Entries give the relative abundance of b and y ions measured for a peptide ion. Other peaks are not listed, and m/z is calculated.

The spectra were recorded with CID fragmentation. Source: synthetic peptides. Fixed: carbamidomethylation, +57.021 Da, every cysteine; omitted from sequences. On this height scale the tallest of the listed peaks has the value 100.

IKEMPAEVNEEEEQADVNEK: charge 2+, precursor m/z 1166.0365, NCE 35
371.23: 6 (b3+)
390.20: 10 (y3+)
489.27: 28 (y4+)
502.27: 16 (b4+)
571.28: 1 (b10++)
599.32: 1 (b5+)
604.29: 17 (y5+)
635.80: 1 (b11++)
660.28: 1 (y11++)
670.36: 5 (b6+)
675.33: 13 (y6+)
717.30: 1 (y12++)
799.40: 17 (b7+)
803.39: 13 (y7+)
828.87: 1 (b14++)
831.36: 1 (y14++)
864.39: 2 (b15++)
866.88: 1 (y15++)
898.47: 28 (b8+)
915.41: 32 (y16++)
921.91: 3 (b16++)
932.43: 20 (y8+)
971.44: 2 (b17++)
980.93: 27 (y17++)
1012.51: 10 (b9+)
1028.46: 7 (b18++)
1045.45: 5 (y18++)
1061.47: 25 (y9+)
1092.98: 10 (b19++)
1141.56: 14 (b10+)
1190.52: 20 (y10+)
1270.60: 12 (b11+)
1319.56: 16 (y11+)
1399.64: 21 (b12+)
1433.60: 60 (y12+)
1528.68: 19 (b13+)
1532.67: 47 (y13+)
1656.74: 15 (b14+)
1661.71: 15 (y14+)
1727.78: 18 (b15+)
1732.75: 8 (y15+)
1829.80: 100 (y16+)
1842.81: 27 (b16+)
1941.87: 17 (b17+)
1960.84: 9 (y17+)

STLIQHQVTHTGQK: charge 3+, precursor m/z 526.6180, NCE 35
147.11: 1 (y1+)
189.09: 7 (b2+)
217.12: 1 (y4++)
275.17: 1 (y2+)
285.65: 3 (y5++)
302.17: 6 (b3+)
332.19: 2 (y3+)
336.18: 2 (y6++)
385.71: 1 (y7++)
404.72: 1 (b7++)
415.26: 4 (b4+)
433.24: 4 (y4+)
449.74: 4 (y8++)
454.25: 2 (b8++)
504.78: 4 (b9++)
518.27: 19 (y9++)
543.31: 1 (b5+)
570.30: 5 (y5+)
573.31: 14 (b10++)
582.30: 23 (y10++)
623.83: 2 (b11++)
638.84: 64 (y11++)
652.34: 1 (b12++)
671.35: 11 (y6+)
680.37: 1 (b6+)
695.38: 100 (y12++)
716.37: 10 (b13++)
745.91: 4 (y13++)
770.42: 3 (y7+)
808.43: 1 (b7+)
898.47: 2 (y8+)
907.50: 1 (b8+)
1008.55: 1 (b9+)
1035.53: 1 (y9+)
1145.61: 1 (b10+)
1163.59: 1 (y10+)
1389.76: 1 (y12+)

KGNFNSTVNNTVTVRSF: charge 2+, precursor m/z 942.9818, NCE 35
300.17: 2 (b3+)
409.22: 42 (y3+)
447.24: 5 (b4+)
462.25: 3 (y8++)
508.29: 20 (y4+)
519.27: 1 (y9++)
561.28: 9 (b5+)
589.28: 1 (b11++)
609.34: 100 (y5+)
619.33: 1 (y11++)
648.31: 7 (b6+)
689.34: 2 (b13++)
708.40: 32 (y6+)
749.36: 7 (b7+)
793.40: 3 (y14++)
809.45: 38 (y7+)
816.93: 51 (b15++)
848.43: 25 (b8+)
850.42: 3 (y15++)
860.44: 29 (b16++)
878.93: 10 (y16++)
923.49: 34 (y8+)
962.47: 11 (b9+)
1037.54: 94 (y9+)
1076.51: 9 (b10+)
1136.61: 46 (y10+)
1177.56: 8 (b11+)
1237.65: 45 (y11+)
1276.63: 26 (b12+)
1324.69: 45 (y12+)
1377.68: 7 (b13+)
1438.73: 29 (y13+)
1476.74: 14 (b14+)
1585.80: 10 (y14+)
1699.84: 3 (y15+)
1756.86: 11 (y16+)

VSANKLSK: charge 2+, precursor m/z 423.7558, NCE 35
147.11: 10 (y1+)
187.11: 35 (b2+)
234.14: 9 (y2+)
238.17: 1 (y4++)
258.14: 2 (b3+)
295.19: 4 (y5++)
307.19: 1 (b6++)
330.71: 20 (y6++)
347.23: 7 (y3+)
350.70: 5 (b7++)
372.19: 4 (b4+)
374.22: 100 (y7++)
475.32: 4 (y4+)
500.28: 3 (b5+)
589.37: 12 (y5+)
613.37: 9 (b6+)
660.40: 61 (y6+)
700.40: 20 (b7+)
747.44: 33 (y7+)